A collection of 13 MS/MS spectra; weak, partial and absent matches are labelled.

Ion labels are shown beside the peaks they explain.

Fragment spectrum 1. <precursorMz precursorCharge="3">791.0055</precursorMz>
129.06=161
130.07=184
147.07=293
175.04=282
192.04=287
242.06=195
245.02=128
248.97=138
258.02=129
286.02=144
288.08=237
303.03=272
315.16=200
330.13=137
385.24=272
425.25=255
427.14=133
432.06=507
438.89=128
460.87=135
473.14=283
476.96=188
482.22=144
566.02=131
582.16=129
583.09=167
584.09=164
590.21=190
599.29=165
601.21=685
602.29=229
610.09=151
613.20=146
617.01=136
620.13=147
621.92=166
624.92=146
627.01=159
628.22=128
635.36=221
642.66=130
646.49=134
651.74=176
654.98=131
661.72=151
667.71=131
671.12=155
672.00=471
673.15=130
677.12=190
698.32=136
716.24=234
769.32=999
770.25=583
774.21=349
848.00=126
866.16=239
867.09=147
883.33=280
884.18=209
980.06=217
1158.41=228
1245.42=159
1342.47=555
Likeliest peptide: none found
Precursor neutral mass: 2369.995 Da

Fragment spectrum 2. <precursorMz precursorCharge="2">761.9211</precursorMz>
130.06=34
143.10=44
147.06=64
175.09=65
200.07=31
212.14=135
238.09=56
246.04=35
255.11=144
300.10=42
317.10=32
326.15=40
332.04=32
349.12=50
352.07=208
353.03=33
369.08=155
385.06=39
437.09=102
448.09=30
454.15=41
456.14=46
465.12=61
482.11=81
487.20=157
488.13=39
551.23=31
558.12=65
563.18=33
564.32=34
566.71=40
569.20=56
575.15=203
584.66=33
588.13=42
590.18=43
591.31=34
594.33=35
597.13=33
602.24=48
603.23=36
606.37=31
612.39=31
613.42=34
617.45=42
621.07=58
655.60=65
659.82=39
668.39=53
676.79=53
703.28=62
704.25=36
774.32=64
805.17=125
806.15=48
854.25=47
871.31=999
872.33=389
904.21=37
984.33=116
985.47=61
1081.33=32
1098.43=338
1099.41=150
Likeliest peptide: none found
Precursor neutral mass: 1521.828 Da

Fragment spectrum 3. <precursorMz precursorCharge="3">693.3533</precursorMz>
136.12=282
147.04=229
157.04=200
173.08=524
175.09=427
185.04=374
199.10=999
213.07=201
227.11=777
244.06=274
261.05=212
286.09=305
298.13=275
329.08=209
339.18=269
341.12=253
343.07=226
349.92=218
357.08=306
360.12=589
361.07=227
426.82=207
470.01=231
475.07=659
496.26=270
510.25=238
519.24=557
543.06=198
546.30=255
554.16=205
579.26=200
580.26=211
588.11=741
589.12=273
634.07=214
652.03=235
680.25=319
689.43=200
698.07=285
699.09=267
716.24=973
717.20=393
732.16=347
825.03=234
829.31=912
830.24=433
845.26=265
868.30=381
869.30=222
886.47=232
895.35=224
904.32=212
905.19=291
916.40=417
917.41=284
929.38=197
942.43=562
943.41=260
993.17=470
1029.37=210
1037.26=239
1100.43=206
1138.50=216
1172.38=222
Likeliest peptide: unassigned
Precursor neutral mass: 2077.038 Da

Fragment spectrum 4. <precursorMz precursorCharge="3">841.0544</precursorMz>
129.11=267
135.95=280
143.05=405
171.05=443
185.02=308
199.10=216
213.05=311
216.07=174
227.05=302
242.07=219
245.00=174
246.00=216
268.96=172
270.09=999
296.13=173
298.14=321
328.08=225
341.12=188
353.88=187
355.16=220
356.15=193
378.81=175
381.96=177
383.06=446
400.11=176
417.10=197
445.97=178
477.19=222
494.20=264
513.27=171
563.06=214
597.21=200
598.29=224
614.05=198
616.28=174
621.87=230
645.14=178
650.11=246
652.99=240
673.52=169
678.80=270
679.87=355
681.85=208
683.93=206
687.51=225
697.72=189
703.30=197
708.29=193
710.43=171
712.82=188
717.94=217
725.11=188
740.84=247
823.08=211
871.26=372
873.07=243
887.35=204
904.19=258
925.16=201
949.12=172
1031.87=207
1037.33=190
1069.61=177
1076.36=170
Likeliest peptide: unidentified
Precursor neutral mass: 2520.141 Da

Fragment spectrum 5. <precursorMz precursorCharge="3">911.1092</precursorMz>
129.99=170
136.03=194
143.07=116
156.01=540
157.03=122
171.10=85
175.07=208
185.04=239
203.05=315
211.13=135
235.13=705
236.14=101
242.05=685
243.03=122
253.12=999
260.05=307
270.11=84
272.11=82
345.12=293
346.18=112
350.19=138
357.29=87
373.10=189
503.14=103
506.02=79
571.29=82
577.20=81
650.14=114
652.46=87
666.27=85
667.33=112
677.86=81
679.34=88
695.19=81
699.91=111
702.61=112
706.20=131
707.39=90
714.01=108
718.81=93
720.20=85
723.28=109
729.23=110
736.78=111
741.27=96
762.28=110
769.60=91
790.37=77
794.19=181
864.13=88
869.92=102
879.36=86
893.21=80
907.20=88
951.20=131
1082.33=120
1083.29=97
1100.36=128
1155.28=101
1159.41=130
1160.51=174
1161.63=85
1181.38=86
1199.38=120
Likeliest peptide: unassigned
Precursor neutral mass: 2730.306 Da

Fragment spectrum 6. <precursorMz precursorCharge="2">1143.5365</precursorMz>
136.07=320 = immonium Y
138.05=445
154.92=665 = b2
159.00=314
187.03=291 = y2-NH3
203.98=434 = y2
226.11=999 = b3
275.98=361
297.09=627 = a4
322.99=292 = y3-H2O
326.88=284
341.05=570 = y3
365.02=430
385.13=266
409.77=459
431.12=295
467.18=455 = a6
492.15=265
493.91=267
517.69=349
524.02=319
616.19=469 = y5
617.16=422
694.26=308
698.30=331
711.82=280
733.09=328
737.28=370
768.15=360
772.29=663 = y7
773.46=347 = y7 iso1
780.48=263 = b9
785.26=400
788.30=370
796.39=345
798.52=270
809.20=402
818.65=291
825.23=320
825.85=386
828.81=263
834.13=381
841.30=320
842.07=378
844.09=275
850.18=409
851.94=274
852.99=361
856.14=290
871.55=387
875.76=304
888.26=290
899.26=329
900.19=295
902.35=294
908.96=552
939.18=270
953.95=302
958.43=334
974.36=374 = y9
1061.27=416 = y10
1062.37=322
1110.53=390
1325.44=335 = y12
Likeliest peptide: GPAVGIDLGT[Phospho]TYSCVGVFQHGK, 0.80; else GPAVGIDLGTT[Phospho]YSCVGVFQHGK, 0.15
The peaks do not settle the modification site.
From protein: Heat shock cognate 71 kDa protein (Hspa8, P63017); Precursor neutral mass: 2285.058 Da

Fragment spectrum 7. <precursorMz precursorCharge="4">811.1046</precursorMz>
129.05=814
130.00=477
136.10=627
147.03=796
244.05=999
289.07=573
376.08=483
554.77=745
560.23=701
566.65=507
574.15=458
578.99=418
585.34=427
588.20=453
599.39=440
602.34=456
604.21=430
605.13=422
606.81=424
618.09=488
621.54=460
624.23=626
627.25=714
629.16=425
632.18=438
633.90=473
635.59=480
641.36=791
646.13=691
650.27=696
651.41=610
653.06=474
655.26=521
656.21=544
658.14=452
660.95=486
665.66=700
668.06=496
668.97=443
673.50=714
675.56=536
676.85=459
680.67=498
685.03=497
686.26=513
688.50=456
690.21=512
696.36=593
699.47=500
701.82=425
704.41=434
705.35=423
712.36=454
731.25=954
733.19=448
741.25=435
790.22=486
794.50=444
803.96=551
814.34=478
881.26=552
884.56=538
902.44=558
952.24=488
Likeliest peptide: unassigned
Precursor neutral mass: 3240.389 Da

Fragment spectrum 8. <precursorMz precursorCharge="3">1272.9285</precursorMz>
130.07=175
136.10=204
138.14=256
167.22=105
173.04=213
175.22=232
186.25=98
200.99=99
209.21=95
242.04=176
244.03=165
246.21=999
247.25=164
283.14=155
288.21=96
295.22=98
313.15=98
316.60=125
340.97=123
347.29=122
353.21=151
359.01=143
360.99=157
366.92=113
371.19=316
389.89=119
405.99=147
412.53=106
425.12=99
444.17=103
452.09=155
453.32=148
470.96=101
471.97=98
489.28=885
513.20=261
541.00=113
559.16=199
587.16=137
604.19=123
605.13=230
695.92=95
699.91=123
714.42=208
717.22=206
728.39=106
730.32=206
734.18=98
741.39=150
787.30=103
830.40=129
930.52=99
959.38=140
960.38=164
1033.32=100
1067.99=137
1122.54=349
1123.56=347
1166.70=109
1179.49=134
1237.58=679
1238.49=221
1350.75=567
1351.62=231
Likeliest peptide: unassigned
Precursor neutral mass: 3815.764 Da

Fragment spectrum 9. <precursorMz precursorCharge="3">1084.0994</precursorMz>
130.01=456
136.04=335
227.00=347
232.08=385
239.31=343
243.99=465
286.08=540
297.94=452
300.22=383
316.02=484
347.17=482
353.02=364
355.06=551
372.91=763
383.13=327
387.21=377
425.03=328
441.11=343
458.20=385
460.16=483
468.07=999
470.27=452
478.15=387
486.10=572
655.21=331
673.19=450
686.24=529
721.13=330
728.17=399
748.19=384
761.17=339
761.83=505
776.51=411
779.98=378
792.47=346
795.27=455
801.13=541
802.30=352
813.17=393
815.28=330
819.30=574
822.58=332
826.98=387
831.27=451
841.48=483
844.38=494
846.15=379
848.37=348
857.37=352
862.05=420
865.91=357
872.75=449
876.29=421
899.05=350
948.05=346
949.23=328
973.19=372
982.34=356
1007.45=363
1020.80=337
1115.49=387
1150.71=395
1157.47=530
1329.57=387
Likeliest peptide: unidentified
Precursor neutral mass: 3249.276 Da

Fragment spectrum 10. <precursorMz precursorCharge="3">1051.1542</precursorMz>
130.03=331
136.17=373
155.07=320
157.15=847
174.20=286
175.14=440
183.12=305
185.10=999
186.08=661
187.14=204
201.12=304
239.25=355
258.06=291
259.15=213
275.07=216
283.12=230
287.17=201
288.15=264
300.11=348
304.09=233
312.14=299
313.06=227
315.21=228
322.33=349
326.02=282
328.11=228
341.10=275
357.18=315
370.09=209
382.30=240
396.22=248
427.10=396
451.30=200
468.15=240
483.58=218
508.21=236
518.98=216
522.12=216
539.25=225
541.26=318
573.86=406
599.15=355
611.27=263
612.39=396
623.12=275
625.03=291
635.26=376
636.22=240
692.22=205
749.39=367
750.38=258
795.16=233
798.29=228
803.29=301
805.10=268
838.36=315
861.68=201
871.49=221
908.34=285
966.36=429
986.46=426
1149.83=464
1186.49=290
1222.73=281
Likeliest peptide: no peptide assigned
Precursor neutral mass: 3150.441 Da

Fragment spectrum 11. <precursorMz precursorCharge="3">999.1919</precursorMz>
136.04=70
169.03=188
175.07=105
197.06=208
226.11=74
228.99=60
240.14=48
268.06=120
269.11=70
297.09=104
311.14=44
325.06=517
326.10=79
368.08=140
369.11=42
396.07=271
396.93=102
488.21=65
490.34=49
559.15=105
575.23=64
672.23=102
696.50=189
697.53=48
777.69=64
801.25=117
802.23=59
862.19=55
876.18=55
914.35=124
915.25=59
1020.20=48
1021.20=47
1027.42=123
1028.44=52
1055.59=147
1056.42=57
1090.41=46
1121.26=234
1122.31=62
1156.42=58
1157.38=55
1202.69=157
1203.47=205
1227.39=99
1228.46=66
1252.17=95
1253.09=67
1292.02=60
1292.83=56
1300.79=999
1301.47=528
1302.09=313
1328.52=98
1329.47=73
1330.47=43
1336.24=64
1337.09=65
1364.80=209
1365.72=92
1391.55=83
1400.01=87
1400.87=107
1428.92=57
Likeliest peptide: no confident match
Precursor neutral mass: 2994.554 Da

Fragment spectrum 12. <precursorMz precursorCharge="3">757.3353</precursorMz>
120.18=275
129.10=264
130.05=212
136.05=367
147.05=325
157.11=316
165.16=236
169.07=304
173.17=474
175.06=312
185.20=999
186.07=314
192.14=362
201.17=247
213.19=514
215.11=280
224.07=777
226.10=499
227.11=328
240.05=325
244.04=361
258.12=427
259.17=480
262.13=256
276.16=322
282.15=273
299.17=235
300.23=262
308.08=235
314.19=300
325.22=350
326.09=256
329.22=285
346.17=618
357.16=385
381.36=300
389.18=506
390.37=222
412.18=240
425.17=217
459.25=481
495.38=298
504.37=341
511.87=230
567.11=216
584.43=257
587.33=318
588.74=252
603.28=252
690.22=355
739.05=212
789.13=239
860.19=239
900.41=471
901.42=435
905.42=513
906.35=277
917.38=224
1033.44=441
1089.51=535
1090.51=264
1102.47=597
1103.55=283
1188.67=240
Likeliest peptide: none found
Precursor neutral mass: 2268.984 Da

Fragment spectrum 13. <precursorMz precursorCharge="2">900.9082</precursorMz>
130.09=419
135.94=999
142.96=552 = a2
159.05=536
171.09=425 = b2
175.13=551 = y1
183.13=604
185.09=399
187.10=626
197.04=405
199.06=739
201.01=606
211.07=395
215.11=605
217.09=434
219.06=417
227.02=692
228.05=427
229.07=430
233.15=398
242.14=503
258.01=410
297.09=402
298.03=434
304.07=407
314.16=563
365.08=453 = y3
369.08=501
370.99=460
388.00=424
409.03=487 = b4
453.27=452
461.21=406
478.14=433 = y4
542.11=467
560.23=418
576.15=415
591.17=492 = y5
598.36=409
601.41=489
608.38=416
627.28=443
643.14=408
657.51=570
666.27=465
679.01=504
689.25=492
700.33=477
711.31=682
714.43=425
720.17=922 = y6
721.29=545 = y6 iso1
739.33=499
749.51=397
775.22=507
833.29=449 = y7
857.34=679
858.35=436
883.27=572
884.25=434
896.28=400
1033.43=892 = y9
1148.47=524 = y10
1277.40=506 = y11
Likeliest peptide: GLGT[Phospho]DEDSLIEIICSR, 0.95
From protein: Annexin A2 (Anxa2, P07356); Precursor neutral mass: 1799.802 Da

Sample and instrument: The sample derives from Mus musculus. Instrument of acquisition: Orbitrap Fusion Lumos. Fragments were measured at unit resolution, so match them within 0.5 m/z.